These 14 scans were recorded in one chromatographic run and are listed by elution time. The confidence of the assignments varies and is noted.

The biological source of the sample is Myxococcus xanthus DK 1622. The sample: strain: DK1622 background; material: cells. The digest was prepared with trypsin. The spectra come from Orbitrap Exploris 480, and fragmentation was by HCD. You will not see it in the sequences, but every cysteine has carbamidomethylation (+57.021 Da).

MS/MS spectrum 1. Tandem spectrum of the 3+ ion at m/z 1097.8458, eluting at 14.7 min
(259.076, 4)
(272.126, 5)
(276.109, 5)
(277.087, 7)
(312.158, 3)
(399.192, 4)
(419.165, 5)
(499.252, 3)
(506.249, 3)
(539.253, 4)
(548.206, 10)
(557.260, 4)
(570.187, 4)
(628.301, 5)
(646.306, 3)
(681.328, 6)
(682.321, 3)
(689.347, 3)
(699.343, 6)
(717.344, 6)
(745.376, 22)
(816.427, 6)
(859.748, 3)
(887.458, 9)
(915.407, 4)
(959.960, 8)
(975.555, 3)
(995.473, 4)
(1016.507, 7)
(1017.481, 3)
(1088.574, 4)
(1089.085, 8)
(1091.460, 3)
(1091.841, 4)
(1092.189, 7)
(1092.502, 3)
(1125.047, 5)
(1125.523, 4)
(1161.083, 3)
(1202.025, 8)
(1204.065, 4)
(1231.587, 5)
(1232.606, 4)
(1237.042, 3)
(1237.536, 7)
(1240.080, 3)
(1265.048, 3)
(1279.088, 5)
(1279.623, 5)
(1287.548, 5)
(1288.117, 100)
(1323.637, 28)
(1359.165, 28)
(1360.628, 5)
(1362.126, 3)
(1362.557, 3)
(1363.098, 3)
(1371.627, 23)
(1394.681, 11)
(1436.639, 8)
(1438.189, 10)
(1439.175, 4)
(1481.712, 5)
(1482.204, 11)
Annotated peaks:
mz,ion
959.96,y18^2+
995.47,y19^2+
1125.05,y22^2+
1204.07,y24^2+
1288.12,y26^2+
1323.64,y27^2+
1359.17,y28^2+
1394.68,y29^2+
1438.19,y30^2+
1481.71,y31^2+
646.31,b7
717.34,b8
1231.59,b14
1279.09,y26-H2O^2+
1279.62,y26-NH3^2+
312.16,b3-H2O
399.19,b4-H2O
557.26,b6-H2O
628.30,b7-H2O
699.34,b8-H2O
1091.84,p-H2O^3+
1092.19,p-NH3^3+
1482.20,y31^2+ M+1
Assignment: ESLSSAAAPASATSAAPSEGGDEADERREGVTSK
How sure: 60%
Lower-ranked matches: none found

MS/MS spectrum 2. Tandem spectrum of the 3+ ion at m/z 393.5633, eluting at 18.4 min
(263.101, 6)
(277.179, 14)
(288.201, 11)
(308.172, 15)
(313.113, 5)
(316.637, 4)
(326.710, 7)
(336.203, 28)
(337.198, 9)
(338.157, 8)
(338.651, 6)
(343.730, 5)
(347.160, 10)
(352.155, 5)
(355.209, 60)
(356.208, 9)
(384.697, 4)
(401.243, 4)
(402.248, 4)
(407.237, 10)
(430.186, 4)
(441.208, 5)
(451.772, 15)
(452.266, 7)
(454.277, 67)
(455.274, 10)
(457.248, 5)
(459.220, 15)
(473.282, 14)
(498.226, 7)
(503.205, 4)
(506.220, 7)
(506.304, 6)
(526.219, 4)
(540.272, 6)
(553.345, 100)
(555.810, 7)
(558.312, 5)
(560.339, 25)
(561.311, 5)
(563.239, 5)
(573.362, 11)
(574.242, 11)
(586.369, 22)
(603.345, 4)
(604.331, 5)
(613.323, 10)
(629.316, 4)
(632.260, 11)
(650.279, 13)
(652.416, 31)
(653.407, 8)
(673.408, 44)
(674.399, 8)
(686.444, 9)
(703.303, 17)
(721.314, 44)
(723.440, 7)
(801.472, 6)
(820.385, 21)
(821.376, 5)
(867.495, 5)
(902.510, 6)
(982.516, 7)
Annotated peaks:
mz,ion
573.36,y5
686.44,y6
343.73,y6^2+
801.47,y7
401.24,y7^2+
902.51,y8
451.77,y8^2+
Assignment: YLTDLGIQKK
How sure: 90%
Lower-ranked matches: none found

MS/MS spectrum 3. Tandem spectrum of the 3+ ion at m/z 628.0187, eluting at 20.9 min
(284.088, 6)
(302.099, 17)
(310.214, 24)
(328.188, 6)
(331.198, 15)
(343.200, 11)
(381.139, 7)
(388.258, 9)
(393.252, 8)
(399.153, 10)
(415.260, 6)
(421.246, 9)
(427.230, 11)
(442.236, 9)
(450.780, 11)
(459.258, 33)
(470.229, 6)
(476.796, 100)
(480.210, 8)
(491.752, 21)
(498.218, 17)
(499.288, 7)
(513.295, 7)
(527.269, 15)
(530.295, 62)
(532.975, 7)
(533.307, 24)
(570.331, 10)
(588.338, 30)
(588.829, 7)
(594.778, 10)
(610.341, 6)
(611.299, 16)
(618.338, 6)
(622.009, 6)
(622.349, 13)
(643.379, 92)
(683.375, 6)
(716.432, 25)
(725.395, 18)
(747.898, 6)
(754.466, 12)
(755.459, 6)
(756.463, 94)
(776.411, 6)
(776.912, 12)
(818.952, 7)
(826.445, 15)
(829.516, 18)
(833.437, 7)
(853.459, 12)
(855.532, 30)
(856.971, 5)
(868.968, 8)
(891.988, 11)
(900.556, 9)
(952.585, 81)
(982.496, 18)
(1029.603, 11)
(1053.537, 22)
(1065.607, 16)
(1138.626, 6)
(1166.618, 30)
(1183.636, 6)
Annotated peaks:
mz,ion
388.26,y4
588.34,y6
716.43,y7
829.52,y8
415.26,y8^2+
900.56,y9
450.78,y9^2+
1029.60,y10
532.98,y15^3+
891.99,y17^2+
442.24,b4
725.40,b7
853.46,b8
427.23,b8^2+
982.50,b9
491.75,b9^2+
1053.54,b10
527.27,b10^2+
1166.62,b11
683.38,b13^2+
747.90,b14^2+
776.41,b15^2+
499.29,y5-H2O
570.33,y6-H2O
1138.63,a11
622.01,p-H2O^3+
622.35,p-NH3^3+
Assignment: VADRPSVQEALKAEGLAK
How sure: 99%
Lower-ranked matches: none found
Looks chimeric with: GDEPVIIAGASPK/2 at m/z 627.34, with b3 302.10, y3 331.20, b4 399.15, y5 459.26, b5 498.22, y6 530.30, y7 643.38, y8 756.46, y9 855.53, y10 952.59

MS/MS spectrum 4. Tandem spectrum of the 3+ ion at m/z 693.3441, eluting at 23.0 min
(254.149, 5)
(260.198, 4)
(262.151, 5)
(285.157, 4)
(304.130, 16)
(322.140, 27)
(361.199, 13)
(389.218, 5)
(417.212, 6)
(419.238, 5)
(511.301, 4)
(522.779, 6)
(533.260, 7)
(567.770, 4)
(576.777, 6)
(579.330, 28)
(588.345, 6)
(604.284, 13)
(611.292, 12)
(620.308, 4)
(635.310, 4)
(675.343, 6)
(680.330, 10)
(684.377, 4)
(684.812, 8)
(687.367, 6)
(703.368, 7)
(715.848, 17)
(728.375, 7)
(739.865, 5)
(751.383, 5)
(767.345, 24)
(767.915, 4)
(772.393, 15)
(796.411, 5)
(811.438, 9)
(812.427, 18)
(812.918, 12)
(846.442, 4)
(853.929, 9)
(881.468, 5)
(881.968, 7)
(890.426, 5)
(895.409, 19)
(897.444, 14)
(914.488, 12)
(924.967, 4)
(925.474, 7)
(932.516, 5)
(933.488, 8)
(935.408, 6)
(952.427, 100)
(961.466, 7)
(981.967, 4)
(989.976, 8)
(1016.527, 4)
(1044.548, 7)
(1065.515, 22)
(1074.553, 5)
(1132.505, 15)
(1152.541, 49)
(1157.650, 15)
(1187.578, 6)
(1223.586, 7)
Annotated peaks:
mz,ion
419.24,y3
1044.55,y9
522.78,y9^2+
680.33,y12^2+
715.85,y13^2+
772.39,y14^2+
853.93,y15^2+
897.44,y16^2+
961.47,y17^2+
989.98,y18^2+
285.16,b3
Assignment: VGQSYLAAEDPEKAAEPFR
How sure: 90%
Lower-ranked matches: none found
Looks chimeric with: YASLGQYNEWR/2 at m/z 693.83, with b3 322.14, y2 361.20, y4 604.28, b6 620.31, y5 767.35, y6 895.41, y7 952.43, y8 1065.52, y9 1152.54, y10 1223.59

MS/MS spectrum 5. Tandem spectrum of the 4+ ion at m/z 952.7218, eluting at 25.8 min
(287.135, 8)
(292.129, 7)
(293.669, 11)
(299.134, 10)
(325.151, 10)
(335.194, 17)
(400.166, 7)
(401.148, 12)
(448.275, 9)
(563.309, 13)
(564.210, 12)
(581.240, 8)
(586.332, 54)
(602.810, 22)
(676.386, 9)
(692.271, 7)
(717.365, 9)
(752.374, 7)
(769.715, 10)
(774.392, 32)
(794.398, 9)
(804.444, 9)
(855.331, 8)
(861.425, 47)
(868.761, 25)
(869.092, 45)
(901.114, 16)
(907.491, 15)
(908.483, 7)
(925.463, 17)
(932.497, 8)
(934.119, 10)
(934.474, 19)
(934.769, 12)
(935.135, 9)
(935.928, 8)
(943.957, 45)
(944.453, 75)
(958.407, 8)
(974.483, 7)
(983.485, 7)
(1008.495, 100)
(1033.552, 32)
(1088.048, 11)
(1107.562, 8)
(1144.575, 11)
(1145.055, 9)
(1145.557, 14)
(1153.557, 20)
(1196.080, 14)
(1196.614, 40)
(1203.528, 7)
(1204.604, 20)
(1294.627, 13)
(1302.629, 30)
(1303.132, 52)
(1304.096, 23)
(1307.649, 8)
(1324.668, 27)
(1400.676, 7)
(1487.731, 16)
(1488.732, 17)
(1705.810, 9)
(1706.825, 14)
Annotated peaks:
mz,ion
586.33,y5
293.67,y5^2+
717.37,y6
774.39,y7
861.43,y8
1008.50,y9
1107.56,y10
1204.60,y11
602.81,y11^2+
794.40,b7
907.49,b8
974.48,b18^2+
1153.56,b21^2+
1302.63,b24^2+
868.76,b24^3+
901.11,b25^3+
1400.68,b26^2+
934.12,b26^3+
1488.73,b14-H2O
908.48,b17-NH3^2+
1144.58,b21-H2O^2+
1145.06,b21-NH3^2+
292.13,int. FSG
299.13,int. PSN
869.09,b24^3+ M+1
1145.56,b21-NH3^2+ M+1
1303.13,b24^2+ M+1
Assignment: VVTEHDILPSDKGDARVDQETPSNPVFSGMPSINR
How sure: 90%
Lower-ranked matches: none found

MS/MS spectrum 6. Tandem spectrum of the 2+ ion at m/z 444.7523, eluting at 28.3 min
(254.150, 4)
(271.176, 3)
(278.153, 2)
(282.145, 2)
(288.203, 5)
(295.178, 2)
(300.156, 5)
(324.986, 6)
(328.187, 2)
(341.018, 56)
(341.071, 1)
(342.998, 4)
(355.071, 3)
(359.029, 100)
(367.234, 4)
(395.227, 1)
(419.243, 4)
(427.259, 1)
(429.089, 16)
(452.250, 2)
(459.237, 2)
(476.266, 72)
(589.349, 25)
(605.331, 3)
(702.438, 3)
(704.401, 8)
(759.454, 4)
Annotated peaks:
mz,ion
288.20,y2
419.24,y3
476.27,y4
589.35,y5
295.18,y5^2+
702.44,y6
759.45,y7
300.16,b3
271.18,y2-NH3
459.24,y4-NH3
282.15,b3-H2O
395.23,b4-H2O
452.25,b5-H2O
Assignment: EGLIGMLR
How sure: 99%
Lower-ranked matches: none found

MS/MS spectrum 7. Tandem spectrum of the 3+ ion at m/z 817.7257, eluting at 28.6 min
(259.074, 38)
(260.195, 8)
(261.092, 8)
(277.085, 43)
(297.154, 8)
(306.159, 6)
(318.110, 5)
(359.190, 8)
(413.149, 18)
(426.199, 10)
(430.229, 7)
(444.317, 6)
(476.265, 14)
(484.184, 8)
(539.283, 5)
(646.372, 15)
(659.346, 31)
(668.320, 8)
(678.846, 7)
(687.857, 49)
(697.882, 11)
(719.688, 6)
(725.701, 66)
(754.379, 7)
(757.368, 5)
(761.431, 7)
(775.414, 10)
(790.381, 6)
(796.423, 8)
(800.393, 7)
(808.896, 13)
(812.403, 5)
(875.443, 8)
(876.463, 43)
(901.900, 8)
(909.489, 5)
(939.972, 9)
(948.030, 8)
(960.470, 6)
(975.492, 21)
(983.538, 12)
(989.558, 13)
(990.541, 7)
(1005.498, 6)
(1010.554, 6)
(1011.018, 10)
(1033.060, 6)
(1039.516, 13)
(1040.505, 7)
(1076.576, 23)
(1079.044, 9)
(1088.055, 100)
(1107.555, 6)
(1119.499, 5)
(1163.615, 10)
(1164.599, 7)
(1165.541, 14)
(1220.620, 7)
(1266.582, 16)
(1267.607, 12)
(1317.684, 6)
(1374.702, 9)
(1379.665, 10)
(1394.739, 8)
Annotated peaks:
mz,ion
260.20,y2
444.32,y4
761.43,y7
876.46,y8
1005.50,y9
1165.54,y10
1266.58,y11
1379.67,y12
754.38,y13^2+
875.44,y15^2+
939.97,y16^2+
975.49,y17^2+
1011.02,y18^2+
1039.52,y19^2+
1088.06,y20^2+
725.70,y20^3+
277.09,b2
430.23,y8-NH3^2+
1079.04,y20-H2O^2+
259.07,b2-H2O
413.15,b4-H2O
484.18,b5-H2O
297.15,int. PGAA
426.20,int. PGAAE
539.28,int. PGAAEL
Assignment: EM[+15.9949]PGAAELEKLTCEDSTEALIK
How sure: 99%
Lower-ranked matches: none found

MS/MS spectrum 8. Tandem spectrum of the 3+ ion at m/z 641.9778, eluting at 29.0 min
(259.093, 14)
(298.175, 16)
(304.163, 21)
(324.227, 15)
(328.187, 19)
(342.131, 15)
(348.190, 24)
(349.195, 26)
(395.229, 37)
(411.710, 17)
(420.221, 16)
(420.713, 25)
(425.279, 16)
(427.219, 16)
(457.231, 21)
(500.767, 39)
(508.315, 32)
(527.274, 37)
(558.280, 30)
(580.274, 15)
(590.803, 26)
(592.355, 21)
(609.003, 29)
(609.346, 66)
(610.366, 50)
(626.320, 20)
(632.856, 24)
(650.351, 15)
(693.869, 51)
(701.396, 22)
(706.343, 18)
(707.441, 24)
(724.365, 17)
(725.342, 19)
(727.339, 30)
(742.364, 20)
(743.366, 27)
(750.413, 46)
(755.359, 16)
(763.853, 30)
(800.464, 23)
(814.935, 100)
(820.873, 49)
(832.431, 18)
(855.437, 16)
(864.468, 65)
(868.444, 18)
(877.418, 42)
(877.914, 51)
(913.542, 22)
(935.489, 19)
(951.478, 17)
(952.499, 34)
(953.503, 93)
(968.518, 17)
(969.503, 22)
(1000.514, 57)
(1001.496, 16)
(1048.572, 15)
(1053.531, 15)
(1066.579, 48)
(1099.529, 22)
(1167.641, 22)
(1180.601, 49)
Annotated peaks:
mz,ion
304.16,y2
580.27,y4
727.34,y5
855.44,y6
968.52,y7
1180.60,y9
590.80,y9^2+
626.32,y10^2+
706.34,y11^2+
763.85,y12^2+
820.87,y13^2+
877.42,y14^2+
877.91,y14^2+ M+1
Assignment: AVLNDCAPDLKFFEER
How sure: 99%
Lower-ranked matches: none found

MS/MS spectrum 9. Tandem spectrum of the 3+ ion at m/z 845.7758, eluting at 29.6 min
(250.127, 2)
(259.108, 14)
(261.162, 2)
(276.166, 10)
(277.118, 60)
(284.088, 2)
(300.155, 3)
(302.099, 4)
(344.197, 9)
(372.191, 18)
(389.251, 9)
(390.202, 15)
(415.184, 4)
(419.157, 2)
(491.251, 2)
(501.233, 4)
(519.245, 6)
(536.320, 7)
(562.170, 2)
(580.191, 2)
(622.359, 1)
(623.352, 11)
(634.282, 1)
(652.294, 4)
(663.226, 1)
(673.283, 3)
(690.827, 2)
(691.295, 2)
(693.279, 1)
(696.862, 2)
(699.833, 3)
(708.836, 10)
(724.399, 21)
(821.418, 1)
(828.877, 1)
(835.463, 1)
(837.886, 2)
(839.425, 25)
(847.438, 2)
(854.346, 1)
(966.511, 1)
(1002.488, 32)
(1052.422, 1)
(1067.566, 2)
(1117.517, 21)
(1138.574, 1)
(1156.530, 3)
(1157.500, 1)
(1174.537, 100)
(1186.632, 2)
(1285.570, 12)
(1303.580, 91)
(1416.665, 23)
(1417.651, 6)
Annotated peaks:
mz,ion
622.36,y5
835.46,y7
966.51,y8
1067.57,y9
1138.57,y10
1186.63,b12
Assignment: VTLTAADKLSADPNATMNVSLQFK
How sure: 90%
Lower-ranked matches: none found

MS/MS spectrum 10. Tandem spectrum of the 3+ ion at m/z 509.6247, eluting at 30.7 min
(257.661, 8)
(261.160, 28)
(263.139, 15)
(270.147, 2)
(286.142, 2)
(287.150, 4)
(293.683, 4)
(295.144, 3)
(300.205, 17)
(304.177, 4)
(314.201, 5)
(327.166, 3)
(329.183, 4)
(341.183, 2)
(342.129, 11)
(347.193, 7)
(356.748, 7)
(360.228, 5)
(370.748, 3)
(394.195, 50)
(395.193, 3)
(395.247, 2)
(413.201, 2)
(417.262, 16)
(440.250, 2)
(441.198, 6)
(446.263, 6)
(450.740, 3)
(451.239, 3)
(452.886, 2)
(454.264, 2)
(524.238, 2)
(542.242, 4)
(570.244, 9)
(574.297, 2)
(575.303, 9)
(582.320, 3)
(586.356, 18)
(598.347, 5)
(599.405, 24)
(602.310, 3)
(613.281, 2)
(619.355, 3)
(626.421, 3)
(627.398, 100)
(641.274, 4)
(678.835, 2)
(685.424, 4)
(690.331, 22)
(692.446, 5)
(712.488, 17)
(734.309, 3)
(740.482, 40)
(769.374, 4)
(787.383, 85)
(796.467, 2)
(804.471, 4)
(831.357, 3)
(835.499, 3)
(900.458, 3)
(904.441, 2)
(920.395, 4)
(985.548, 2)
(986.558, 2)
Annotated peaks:
mz,ion
347.19,y3
446.26,y4
575.30,y5
690.33,y6
787.38,y7
394.20,y7^2+
450.74,y8^2+
304.18,b2
417.26,b3
257.66,b4^2+
627.40,b5
314.20,b5^2+
740.48,b6
370.75,b6^2+
329.18,y3-H2O
769.37,y7-H2O
287.15,b2-NH3
599.41,a5
712.49,a6
342.13,int. PDE
441.20,int. PDEV
570.24,int. PDEVE
641.27,int. PDEVEA
451.24,y8^2+ M+1
Assignment: FRLPILPDEVEAK
How sure: 99%
Lower-ranked matches: none found

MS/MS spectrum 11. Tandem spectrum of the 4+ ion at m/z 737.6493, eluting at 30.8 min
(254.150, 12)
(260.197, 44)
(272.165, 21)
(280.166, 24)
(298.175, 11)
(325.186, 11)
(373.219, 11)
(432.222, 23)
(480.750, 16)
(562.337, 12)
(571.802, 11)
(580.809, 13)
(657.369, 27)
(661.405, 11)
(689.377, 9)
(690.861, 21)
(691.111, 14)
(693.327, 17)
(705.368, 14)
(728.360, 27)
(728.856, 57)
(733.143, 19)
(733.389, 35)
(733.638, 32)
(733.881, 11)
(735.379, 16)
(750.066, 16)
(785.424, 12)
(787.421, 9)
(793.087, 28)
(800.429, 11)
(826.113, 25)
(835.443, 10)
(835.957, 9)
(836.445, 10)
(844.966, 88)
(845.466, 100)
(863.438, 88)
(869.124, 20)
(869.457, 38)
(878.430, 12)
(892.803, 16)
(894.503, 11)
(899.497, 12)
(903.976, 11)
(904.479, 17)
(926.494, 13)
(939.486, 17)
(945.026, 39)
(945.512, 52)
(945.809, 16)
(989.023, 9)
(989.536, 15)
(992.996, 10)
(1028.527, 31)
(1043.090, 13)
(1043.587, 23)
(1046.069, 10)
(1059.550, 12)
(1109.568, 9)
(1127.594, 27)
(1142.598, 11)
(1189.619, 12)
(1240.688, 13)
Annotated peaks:
mz,ion
373.22,y3
657.37,y6
785.42,y7
1028.53,y9
1127.59,y10
1240.69,y11
689.38,y12^2+
844.97,y15^2+
894.50,y16^2+
945.03,y17^2+
1043.09,y19^2+
926.49,y25^3+
735.38,b7
863.44,b8
432.22,b8^2+
480.75,b9^2+
1059.55,b10
580.81,b11^2+
892.80,b25^3+
835.96,y15-H2O^2+
836.45,y15-NH3^2+
1142.60,b11-H2O
571.80,b11-H2O^2+
845.47,b16-H2O^2+
835.44,a8
733.14,p-H2O^4+
733.39,p-NH3^4+
280.17,int. PVT-H2O
298.18,int. PVT
325.19,int. QPV
562.34,int. PLTHL
661.41,int. PLTHLV
733.64,p-NH3^4+ M+1
1043.59,y19^2+ M+1
Assignment: AVAVHQEQPVTVPLTHLVGWQGNLTPR
How sure: 99%
Lower-ranked matches: none found

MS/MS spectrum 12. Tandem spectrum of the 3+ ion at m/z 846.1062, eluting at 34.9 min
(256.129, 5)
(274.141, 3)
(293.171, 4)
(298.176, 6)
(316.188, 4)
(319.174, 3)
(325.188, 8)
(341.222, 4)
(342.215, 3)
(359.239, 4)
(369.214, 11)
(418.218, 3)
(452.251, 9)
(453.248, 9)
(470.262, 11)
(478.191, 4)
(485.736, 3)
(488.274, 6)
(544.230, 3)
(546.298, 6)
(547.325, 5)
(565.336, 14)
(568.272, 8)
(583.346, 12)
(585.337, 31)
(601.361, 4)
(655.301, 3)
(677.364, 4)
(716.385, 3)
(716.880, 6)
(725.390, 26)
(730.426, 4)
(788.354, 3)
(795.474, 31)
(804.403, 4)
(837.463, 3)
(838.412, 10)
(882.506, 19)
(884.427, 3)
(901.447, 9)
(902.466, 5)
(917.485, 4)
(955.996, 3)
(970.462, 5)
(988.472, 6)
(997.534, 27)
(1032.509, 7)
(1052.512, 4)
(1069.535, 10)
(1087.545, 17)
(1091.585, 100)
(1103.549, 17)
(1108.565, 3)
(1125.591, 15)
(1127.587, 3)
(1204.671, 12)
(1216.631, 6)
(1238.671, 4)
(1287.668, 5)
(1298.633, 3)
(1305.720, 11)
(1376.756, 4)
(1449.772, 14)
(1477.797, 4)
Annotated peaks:
mz,ion
359.24,y3
585.34,y5
293.17,y5^2+
795.47,y7
882.51,y8
997.53,y9
1125.59,y10
1238.67,y11
1449.77,y13
725.39,y13^2+
544.23,b5
788.35,b7
901.45,b8
988.47,b9
1087.55,b10
1298.63,b12
342.22,y3-NH3
1108.57,y10-NH3
716.39,y13-H2O^2+
716.88,y13-NH3^2+
884.43,b8-NH3
970.46,b9-H2O
485.74,b9-H2O^2+
1069.54,b10-H2O
298.18,int. SPI
325.19,int. PNL
453.25,int. PNLQ
568.27,int. PNLQD
655.30,int. PNLQDS
Assignment: EGKDNPFLSVPNLQDSPIPEALR
How sure: 99%
Lower-ranked matches: none found
Looks chimeric with: TLTATLPTYLNALSGR/2 at m/z 846.47, with b3 316.19, y3 319.17, b5 488.27, y7 730.43, y10 1091.59, y11 1204.67, y12 1305.72, y13 1376.76, y14 1477.80

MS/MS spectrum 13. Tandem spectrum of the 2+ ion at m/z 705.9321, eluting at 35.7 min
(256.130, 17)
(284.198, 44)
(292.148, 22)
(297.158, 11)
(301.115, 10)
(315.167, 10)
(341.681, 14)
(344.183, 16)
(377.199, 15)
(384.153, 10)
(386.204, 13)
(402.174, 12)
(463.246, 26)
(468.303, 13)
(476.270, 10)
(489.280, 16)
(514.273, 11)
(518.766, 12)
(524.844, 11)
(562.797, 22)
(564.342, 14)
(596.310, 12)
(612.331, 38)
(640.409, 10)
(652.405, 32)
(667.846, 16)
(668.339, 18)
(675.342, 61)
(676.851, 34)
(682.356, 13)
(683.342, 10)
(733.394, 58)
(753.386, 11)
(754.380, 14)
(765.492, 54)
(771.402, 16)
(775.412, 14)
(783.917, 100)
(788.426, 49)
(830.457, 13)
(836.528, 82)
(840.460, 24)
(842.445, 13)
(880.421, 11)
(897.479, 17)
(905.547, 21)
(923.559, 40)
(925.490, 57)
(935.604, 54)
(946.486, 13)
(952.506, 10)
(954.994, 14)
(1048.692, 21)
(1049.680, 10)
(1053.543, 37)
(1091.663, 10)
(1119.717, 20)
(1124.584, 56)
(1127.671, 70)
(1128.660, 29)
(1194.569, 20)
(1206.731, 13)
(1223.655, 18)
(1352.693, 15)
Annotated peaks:
mz,ion
292.15,y3
476.27,y5
1127.67,y11
564.34,y11^2+
284.20,b3
836.53,b8
935.60,b9
468.30,b9^2+
1048.69,b10
524.84,b10^2+
1119.72,b11
1206.73,b12
652.41,int. PVKLDV
Assignment: LAVPVKLDVLASSV
How sure: 90%
Lower-ranked matches: none found
Looks chimeric with: VTNANLSAAADNLTLEVAQHLGENTVR/4 at m/z 706.12, with b3 315.17, b4 386.20, y4 489.28, y6 675.34, b8 771.40, y7 788.43, b9 842.45, y8 925.49, y9 1053.54, y10 1124.58, y11 1223.66, y12 1352.69

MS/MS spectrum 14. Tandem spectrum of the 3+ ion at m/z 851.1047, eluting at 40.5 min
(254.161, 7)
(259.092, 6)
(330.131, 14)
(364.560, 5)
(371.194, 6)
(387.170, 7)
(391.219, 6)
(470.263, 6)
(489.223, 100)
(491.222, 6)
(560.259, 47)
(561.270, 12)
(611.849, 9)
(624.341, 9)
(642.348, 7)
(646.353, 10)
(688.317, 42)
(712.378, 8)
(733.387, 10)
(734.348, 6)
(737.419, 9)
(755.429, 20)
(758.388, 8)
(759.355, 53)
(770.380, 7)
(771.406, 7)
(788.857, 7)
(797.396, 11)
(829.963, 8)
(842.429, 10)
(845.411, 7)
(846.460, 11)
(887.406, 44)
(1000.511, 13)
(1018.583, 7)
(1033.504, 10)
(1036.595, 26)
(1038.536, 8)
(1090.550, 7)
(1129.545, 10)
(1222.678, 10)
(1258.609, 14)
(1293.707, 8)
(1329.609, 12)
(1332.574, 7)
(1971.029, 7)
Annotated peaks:
mz,ion
489.22,y4
560.26,y5
688.32,y6
759.36,y7
887.41,y8
1000.51,y9
1129.55,y10
1258.61,y11
1329.61,y12
755.43,b8
1036.60,b11
1222.68,b12
1293.71,b13
737.42,b8-H2O
1018.58,b11-H2O
259.09,int. EE
330.13,int. AEE
371.19,int. ELQ
Assignment: LILGGEATPLAWAEELQAQAPGCR
How sure: 90%
Lower-ranked matches: none found